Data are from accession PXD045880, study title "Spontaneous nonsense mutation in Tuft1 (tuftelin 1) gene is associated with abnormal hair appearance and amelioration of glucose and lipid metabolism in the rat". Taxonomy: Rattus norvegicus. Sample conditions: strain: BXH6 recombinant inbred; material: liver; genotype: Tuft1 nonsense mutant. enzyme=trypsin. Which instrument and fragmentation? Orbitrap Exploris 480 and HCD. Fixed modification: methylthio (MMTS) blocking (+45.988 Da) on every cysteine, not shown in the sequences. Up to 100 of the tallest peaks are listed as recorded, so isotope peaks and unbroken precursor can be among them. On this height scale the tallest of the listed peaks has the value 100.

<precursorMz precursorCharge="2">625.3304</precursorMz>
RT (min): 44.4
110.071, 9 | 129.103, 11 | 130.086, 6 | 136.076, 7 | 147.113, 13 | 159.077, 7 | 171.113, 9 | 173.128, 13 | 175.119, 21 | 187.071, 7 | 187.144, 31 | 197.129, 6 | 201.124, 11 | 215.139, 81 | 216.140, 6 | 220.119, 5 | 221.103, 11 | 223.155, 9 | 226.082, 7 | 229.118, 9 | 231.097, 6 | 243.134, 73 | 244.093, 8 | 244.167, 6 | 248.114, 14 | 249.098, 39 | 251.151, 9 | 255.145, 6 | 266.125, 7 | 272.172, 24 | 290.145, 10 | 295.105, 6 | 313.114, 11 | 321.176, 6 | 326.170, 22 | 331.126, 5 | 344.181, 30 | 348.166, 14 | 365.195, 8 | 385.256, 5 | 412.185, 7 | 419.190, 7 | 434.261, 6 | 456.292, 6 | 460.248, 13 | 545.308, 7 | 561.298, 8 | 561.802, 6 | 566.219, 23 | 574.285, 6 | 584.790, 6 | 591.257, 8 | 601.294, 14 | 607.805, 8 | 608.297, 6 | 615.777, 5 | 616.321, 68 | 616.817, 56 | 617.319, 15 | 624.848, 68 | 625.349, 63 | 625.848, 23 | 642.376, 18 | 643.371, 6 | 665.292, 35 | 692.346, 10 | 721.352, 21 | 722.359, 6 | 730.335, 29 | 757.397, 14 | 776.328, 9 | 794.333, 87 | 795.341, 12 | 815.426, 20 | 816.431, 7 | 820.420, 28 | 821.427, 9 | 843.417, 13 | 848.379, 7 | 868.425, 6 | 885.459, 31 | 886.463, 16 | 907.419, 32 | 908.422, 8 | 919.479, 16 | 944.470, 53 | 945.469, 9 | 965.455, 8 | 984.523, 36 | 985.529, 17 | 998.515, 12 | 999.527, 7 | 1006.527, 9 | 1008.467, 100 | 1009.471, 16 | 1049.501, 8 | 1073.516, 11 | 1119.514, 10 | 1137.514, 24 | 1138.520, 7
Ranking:
#1 QHVQDWAIPR - secure, 99%
Mods: none
Theoretical neutral mass: 1248.6364 Da
Backbone bonds with an ion: 9 of 9
Protein match: L-gulonolactone oxidase (Gulo, P10867)
Taxon: Rattus norvegicus
Observed mass: 1248.646 Da
Peak annotations: 110.071 (imm H), 175.119 (y1), 248.114 (b2-H2O), 249.098 (b2-NH3), 255.145 (y2-NH3), 266.125 (b2), 272.172 (y2), 348.166 (b3-NH3), 365.195 (b3), 385.256 (y3), 456.292 (y4), 561.298 (y9²⁺), 561.802 (y9²⁺ iso1), 591.257 (b5-NH3), 616.321 (p-H2O²⁺), 616.817 (p-H2O²⁺ iso1), 617.319 (p-H2O²⁺ iso2), 642.376 (y5), 757.397 (y6), 848.379 (b7-NH3), 868.425 (y7-NH3), 885.459 (y7), 886.463 (y7 iso1), 984.523 (y8), 985.529 (y8 iso1)